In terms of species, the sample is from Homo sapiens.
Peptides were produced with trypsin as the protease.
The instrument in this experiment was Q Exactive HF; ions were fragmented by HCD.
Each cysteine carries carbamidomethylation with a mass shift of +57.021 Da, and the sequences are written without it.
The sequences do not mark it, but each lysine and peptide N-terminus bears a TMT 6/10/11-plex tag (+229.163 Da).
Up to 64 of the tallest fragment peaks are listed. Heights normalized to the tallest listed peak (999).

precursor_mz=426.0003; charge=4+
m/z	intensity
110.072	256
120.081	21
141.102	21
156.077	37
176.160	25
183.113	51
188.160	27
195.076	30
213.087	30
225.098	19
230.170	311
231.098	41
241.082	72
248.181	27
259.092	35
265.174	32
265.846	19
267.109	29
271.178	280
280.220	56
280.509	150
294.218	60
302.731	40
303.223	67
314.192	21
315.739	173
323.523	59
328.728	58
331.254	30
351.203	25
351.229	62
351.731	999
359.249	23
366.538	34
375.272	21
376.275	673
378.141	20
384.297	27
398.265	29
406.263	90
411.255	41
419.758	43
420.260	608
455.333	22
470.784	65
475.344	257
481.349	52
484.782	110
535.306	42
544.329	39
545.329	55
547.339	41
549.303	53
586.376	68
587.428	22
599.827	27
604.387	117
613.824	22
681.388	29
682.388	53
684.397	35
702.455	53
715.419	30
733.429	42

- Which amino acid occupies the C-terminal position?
  Lysine, written K.

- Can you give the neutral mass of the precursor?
  The m/z less the proton mass (1.00728), all multiplied by 4, is 1699.972 Da.

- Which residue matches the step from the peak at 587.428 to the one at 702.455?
  A residue mass of 115.027, that of asparagine (N) with deamidation, matches the observed gap of 115.027.

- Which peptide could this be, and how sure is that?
  KN(deam)HEEEVK
Probability: 99%

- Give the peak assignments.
  imm. H (110.07), cleaved tag (230.17), internal EE-28 (231.10), internal EE-18 (241.08), internal EE (259.09), internal HE (267.11), b3(3+) (280.51), b1(2+) (294.22), b4(3+) (323.52), b2(2+) (351.73), y1-17 (359.25), b5(3+) (366.54), y1 (376.28), b3-18(2+) (411.26), b3(2+) (420.26), y2 (475.34), b4(2+) (484.78), b5(2+) (549.30), y3-18 (586.38), b1 (587.43), y3 (604.39), b6(2+) (613.82), b2 (702.46), y4-18 (715.42), y4 (733.43)

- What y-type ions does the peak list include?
  y1, y2, y3 and y4.